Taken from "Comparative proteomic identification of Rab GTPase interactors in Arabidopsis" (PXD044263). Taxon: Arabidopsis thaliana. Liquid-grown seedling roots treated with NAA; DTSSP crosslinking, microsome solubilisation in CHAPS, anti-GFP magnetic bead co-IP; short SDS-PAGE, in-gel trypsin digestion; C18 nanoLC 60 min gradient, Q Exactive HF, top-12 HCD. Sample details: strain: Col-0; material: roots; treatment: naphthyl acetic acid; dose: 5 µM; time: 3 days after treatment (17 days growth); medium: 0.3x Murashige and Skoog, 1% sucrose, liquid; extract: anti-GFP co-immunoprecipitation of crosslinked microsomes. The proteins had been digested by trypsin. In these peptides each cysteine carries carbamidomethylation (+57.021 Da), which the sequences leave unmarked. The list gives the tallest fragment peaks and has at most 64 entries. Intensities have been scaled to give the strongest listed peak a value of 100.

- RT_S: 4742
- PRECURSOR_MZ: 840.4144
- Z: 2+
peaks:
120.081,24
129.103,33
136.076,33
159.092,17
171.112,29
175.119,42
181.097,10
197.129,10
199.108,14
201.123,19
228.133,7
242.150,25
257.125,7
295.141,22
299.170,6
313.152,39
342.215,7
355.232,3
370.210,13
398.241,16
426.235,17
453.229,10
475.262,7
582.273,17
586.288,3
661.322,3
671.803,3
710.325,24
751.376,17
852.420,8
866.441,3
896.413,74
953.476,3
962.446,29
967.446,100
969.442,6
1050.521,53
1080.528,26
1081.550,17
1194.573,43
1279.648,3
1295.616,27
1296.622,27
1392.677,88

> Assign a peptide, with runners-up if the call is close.
SSIPTNLAWQEMFR (98%)

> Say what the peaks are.
120.081 -> immonium F, 159.092 -> immonium W, 171.112 -> int(PT-CO), 175.119 -> y1, 181.097 -> int(PT-H2O), 199.108 -> int(PT), 201.123 -> int(SI), 228.133 -> int(NL), 295.141 -> int(PTN-H2O), 299.170 -> int(NLA), 313.152 -> int(PTN), 426.235 -> int(IPTN), 453.229 -> y3, 582.273 -> y4, 710.325 -> y5, 896.413 -> y6, 953.476 -> b9-NH3, 967.446 -> y7, 1080.528 -> y8, 1194.573 -> y9, 1295.616 -> y10, 1296.622 -> y10+i, 1392.677 -> y11

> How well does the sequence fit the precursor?
The m/z should be 840.4141 in theory, so the error is +0.3 ppm.

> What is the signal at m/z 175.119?
You are looking at y1 at m/z 175.119, which corresponds to the last residue (R), charge 1+.

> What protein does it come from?
Transmembrane protein (Q9FG69), residues 12 to 25; it is shared, with other genes numbering 2.